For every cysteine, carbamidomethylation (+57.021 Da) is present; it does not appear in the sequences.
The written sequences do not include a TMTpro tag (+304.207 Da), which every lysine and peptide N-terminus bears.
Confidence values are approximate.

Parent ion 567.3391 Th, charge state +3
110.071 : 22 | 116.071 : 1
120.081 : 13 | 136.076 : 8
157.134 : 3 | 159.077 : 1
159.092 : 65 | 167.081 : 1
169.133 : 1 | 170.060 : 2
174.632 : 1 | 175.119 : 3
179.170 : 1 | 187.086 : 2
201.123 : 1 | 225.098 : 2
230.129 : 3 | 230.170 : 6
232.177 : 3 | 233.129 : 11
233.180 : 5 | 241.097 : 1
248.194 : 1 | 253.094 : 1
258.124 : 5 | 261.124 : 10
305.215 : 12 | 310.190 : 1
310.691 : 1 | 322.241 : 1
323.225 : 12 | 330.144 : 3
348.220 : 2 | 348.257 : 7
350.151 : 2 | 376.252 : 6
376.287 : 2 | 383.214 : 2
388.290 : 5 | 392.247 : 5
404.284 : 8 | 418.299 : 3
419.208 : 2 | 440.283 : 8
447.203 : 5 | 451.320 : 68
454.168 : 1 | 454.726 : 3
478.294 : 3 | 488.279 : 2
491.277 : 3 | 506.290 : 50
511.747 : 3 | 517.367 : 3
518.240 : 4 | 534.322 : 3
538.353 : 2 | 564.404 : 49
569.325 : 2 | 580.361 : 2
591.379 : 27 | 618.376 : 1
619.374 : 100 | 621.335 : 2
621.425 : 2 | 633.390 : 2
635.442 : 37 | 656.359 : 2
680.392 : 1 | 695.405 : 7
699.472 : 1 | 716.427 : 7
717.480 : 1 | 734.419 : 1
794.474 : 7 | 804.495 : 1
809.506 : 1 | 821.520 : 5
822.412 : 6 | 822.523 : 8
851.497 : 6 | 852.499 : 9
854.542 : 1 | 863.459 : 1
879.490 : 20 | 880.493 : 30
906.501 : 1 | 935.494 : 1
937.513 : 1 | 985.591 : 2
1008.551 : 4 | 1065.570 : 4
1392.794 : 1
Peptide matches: {"SNIPYWAIK": "99%"}
Elemental formula: C69[13C]14H128N14[15N]4O19 | Calculated mass: 1698.9954 Da | Error: +0.0 ppm | Matched intensity: 67% | Backbone bonds with an ion: 8 of 8 | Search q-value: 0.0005 | Precursor neutral mass: 1698.995 Da | Residues whose order the peaks leave open: none
Assigned peaks:
  136.076 Y immonium
  159.092 W immonium
  230.129 int. WA-CO
  233.129 int. PY-CO
  258.124 int. WA
  261.124 int. PY
  305.215 cleaved tag
  350.151 int. YW
  392.247 b1
  447.203 int. PYW
  451.320 y1
  478.294 a2
  488.279 b2-H2O
  506.290 b2
  518.240 int. PYWA
  564.404 y2
  591.379 a3
  619.374 b3
  635.442 y3
  716.427 b4
  804.495 y4-NH3
  821.520 y4
  851.497 a5
  879.490 b5
  1065.570 b6

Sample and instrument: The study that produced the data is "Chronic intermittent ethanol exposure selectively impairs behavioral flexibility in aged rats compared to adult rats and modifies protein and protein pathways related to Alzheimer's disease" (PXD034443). The sample originates from Rattus norvegicus. Sample conditions: material: hippocampus; time: aged (70 weeks old at start); tmt mix: ethanol gavage and water gavage rats; fraction: 5. Digestion: trypsin. Which instrument? Q Exactive HF.